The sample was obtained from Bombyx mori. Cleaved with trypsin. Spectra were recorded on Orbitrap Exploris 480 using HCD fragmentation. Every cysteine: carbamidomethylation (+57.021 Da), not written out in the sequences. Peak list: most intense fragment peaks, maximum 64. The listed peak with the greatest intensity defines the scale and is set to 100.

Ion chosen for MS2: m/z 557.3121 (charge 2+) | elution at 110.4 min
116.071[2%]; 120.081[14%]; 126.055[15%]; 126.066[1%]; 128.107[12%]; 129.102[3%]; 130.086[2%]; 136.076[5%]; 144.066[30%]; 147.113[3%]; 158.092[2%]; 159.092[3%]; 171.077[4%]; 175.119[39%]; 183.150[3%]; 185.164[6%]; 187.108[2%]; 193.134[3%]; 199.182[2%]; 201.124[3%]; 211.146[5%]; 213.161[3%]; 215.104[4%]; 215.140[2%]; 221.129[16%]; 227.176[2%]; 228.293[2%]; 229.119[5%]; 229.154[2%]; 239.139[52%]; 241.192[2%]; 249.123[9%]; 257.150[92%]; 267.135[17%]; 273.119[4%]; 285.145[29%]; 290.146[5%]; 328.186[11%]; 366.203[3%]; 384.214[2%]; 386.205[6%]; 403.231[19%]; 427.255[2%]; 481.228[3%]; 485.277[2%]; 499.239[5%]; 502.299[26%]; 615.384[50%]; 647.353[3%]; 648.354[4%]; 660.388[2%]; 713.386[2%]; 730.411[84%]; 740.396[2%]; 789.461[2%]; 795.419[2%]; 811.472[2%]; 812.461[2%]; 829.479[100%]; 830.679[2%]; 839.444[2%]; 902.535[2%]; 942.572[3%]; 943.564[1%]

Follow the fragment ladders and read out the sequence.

The neutral mass is 1112.610 Da for the 2+ precursor at m/z 557.3121.

Beginning at water plus a proton (19.018), read the y ions from the C-terminus:
y1 175.119: +156.101 = R
y2 290.146: +115.027 = D
y3 403.231: +113.085 = L/I
y4 502.299: +99.068 = V
y5 615.384: +113.085 = L/I
y6 730.411: +115.027 = D
y7 829.479: +99.068 = V
y8 942.572: +113.093 = L/I
MH+ minus the last y ion: 171.04 = a mass that would fit G + N

The b ions, taken from the N-terminus, build up from a proton (1.007):
b2 285.145: +284.138 = a mass that would fit F + H
b3 384.214: +99.069 = V
b4 499.239: +115.025 = D

Together the steps give <gap 171.04>LVDLVLDR, with each open stretch written as its mass. L is written for L/I.

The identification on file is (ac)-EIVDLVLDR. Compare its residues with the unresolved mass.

171.04 Da is (ac)-E, whose residues add up to 171.053.
Whole peptide: calculated 1112.608 Da, measured 1112.610.

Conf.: 0.85
Matched peaks: 144.066 is a1; 158.092 is y1-NH3; 175.119 is y1; 185.164 is int. IV-CO; 187.108 is int. VD-CO; 201.124 is int. DL-CO; 213.161 is int. IV; 215.104 is int. VD; 229.119 is int. DL; 257.150 is a2; 267.135 is b2-H2O; 273.119 is y2-NH3; 285.145 is b2; 290.146 is y2; 328.186 is int. IVD; 366.203 is b3-H2O; 384.214 is b3; 386.205 is y3-NH3; 403.231 is y3; 427.255 is int. VDLV; 481.228 is b4-H2O; 485.277 is y4-NH3; 499.239 is b4; 502.299 is y4; 615.384 is y5; 713.386 is y6-NH3; 730.411 is y6; 811.472 is y7-H2O; 829.479 is y7; 942.572 is y8